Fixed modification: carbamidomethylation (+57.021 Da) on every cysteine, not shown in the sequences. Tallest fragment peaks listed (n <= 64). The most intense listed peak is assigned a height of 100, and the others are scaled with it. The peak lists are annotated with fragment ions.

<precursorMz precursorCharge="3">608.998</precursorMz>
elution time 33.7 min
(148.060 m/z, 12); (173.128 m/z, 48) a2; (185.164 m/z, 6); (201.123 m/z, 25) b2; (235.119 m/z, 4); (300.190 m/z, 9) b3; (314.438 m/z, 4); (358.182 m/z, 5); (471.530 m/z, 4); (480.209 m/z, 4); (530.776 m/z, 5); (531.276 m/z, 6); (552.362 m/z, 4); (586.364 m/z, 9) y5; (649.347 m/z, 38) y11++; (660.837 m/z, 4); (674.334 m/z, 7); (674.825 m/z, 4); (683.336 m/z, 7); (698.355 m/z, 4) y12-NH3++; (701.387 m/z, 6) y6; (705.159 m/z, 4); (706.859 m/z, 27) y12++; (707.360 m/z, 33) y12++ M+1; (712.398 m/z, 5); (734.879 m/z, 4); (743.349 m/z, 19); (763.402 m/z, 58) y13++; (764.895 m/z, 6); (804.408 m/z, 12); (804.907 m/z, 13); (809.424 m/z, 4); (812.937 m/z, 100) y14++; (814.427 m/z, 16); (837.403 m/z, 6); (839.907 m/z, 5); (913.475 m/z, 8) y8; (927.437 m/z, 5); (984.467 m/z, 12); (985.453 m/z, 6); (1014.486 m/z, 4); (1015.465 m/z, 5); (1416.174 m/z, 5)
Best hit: SIVLDLRDPDDQLVAR (90%)
Modified residues: none | Monoisotopic mass: 1823.9741 Da | Bonds covered: 7 of 15 | Protein: Succinyl-CoA:(R)-benzylsuccinate CoA-transferase subunit BbsF (bbsF3, A0A0D8FS23) | Organism: Ferrimicrobium acidiphilum | Precursor neutral mass: 1823.972 Da | Order not fixed by the main ion series: S1-I2, L6-D8, P9-D10, Q12-R16

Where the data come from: Sample origin: Ferrimicrobium acidiphilum DSM 19497. Sample conditions: strain: DSM 19497; material: cells. Digestion protease: trypsin. The instrument was Orbitrap Fusion, and the fragmentation method was HCD.